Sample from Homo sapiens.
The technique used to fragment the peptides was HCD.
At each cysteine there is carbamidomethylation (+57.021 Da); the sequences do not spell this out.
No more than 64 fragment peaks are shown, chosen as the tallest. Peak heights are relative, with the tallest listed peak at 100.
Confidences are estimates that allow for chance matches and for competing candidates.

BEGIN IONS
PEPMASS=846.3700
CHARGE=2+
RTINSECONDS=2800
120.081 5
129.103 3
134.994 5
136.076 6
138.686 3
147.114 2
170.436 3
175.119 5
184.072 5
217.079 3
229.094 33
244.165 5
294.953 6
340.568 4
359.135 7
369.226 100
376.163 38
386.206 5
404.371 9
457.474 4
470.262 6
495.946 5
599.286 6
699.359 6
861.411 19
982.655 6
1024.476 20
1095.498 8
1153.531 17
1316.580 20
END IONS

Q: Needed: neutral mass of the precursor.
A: Multiplying (m/z − 1.00728) by 2 gives a neutral mass of 1690.725 Da.

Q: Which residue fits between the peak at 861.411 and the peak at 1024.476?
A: The match is tyrosine (Y): gap 163.065, residue mass 163.063.

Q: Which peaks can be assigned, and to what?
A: 120.081 [imm F]; 136.076 [imm Y]; 175.119 [y1]; 229.094 [b2]; 359.135 [b3-NH3]; 369.226 [y3]; 376.163 [b3]; 599.286 [y5]; 861.411 [y7]; 1024.476 [y8]; 1316.580 [y10]

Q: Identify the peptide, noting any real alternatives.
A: NNFYEYYVDDPPR
Confidence: 0.99

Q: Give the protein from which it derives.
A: GTP cyclohydrolase 1 feedback regulatory protein (GCHFR, P30047), residues 42 to 54.

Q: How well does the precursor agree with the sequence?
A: Error -0.5 ppm vs. calculated m/z 846.3705.

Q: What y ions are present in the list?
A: y1, y3, y5, y7, y8 and y10.